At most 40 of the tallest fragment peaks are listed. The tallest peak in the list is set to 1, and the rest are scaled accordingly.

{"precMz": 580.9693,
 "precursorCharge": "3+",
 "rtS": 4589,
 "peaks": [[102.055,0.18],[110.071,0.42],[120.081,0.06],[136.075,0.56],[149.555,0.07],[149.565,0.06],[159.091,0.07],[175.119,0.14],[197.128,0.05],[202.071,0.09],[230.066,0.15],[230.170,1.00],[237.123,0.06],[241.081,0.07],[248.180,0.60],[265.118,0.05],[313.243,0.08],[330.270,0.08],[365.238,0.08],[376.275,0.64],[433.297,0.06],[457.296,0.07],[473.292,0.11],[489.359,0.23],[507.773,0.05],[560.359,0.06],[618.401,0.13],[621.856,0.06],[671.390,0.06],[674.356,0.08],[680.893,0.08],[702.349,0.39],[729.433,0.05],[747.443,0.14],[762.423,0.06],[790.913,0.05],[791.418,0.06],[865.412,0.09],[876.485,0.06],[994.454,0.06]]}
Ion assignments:
376.275 y1 +K[+229.1629]
489.359 y2 +I
618.401 y3 +E
747.443 y4 +E
876.485 y5 +E
702.349 b3 +[+229.1629]-EDK[+100.0160]
865.412 b4 +Y
994.454 b5 +E
729.433 y4-H2O
674.356 a3
102.055 imm E
136.075 imm Y
230.170 intact tag
Plausible peptides:
1. [+229.1629]-EDK[+100.0160]YEEEIK[+229.1629] | 0.90
Modifications: a TMT 6/10/11-plex tag on the N-terminus, succinylation on K3 and a TMT 6/10/11-plex tag on K9
Elemental formula: C71[13C]8H123N13[15N]2O28
Calculated monoisotopic mass: 1739.8871 Da
Explained intensity: 56%
Neutral mass: 1739.886 Da

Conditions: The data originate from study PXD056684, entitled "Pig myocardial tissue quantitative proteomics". The sample was sourced from Sus scrofa domesticus. Experimental condition: strain: Large White; material: myocardial tissue. The digesting enzyme was trypsin. Peptides were fragmented with HCD and the spectra were recorded on Orbitrap Fusion.